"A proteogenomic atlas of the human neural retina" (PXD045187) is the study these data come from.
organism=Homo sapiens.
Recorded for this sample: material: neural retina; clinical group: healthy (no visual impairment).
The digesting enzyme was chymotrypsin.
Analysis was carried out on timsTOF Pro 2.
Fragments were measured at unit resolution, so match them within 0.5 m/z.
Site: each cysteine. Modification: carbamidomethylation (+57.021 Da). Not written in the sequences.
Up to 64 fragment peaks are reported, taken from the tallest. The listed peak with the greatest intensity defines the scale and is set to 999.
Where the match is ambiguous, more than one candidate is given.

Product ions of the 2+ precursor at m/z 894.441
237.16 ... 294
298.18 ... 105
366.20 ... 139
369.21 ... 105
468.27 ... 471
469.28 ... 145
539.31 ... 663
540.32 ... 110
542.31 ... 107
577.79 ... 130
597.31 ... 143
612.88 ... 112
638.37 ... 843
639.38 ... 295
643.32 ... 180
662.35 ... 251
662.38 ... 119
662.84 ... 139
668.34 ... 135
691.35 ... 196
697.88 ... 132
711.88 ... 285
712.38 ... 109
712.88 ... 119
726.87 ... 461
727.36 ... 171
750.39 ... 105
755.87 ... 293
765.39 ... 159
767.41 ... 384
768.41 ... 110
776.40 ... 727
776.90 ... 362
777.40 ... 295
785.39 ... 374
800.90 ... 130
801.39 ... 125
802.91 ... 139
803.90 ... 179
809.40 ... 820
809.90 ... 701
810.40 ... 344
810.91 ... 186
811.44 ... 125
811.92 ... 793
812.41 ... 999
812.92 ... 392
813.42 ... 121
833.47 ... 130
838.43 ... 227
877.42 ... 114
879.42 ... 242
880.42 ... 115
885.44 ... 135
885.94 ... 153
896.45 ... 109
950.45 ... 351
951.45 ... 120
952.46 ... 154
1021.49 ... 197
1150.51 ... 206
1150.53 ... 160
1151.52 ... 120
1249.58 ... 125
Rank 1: GLPAEAVEAANKGDVEAF [0.99]
Modifications: none
Theoretical neutral mass: 1786.8737 Da
Matched intensity: 47%
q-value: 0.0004
Protein: Proteasomal ubiquitin receptor ADRM1 (ADRM1, Q16186)
Protein's organism: Homo sapiens
Precursor neutral mass: 1786.867 Da
What each peak is: y2 at 237.16 | y3 at 366.20 | b5 at 468.27 | b5 iso1 at 469.28 | b6 at 539.31 | b6 iso1 at 540.32 | b7 at 638.37 | b7 iso1 at 639.38 | y7 at 765.39 | b8 at 767.41 | b8 iso1 at 768.41 | b16++ at 776.40 | y16++ at 809.40 | b17++ at 811.92 | b9 at 838.43 | y8 at 879.42 | y8 iso1 at 880.42 | precursor-H2O++ at 885.44 | y9 at 950.45 | y9 iso1 at 951.45 | y10 at 1021.49 | y11 at 1150.51 | y12 at 1249.58